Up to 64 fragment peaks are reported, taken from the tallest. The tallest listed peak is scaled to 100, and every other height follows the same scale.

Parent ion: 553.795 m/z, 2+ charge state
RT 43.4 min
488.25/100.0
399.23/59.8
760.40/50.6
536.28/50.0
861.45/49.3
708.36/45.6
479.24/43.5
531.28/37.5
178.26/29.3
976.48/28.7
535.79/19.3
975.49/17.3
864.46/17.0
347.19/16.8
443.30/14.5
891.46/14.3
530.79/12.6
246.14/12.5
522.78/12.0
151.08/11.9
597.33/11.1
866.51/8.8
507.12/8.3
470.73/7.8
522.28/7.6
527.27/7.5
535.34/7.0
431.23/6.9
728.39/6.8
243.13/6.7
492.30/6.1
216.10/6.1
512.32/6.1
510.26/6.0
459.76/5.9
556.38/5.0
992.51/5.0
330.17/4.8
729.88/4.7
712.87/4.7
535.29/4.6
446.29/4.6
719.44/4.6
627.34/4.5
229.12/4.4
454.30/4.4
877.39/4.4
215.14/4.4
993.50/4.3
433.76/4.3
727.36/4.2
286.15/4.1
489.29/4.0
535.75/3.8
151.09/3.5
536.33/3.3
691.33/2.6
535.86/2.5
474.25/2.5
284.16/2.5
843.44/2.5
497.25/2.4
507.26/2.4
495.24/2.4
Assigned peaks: 215.14 a2 | 216.10 internal TN | 229.12 y2-NH3 | 243.13 b2 | 246.14 y2 | 286.15 internal ER | 330.17 y3-NH3 | 347.19 y3 | 399.23 b3 | 431.23 b7^2+ | 479.24 b8-H2O^2+ | 488.25 b8^2+ | 497.25 y8^2+ | 510.26 y4 | 597.33 b5 | 691.33 y6-NH3 | 708.36 y6 | 760.40 b6 | 843.44 b7-H2O | 861.45 b7 | 864.46 y7 | 975.49 b8 | 976.48 y8-NH3 | 993.50 y8
Proposed sequence: IERPTYTNL (firm)
Mods: none; Formula: C49H79N13O16; Explained intensity: 59%; Bond coverage: 7 of 8; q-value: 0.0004; Measured neutral mass: 1105.575 Da; Order not fixed by the main ion series: P4-T5

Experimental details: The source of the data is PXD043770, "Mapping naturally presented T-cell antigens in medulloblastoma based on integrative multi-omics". Source organism: Homo sapiens. The sample: material: brain tumor tissue; clinical group: medulloblastoma; extract: HLA class I immunoprecipitation (W6/32). The peptides under study were measured in the absence of a protease digestion step. Acquisition details: instrument Orbitrap Fusion Lumos, fragmentation CID.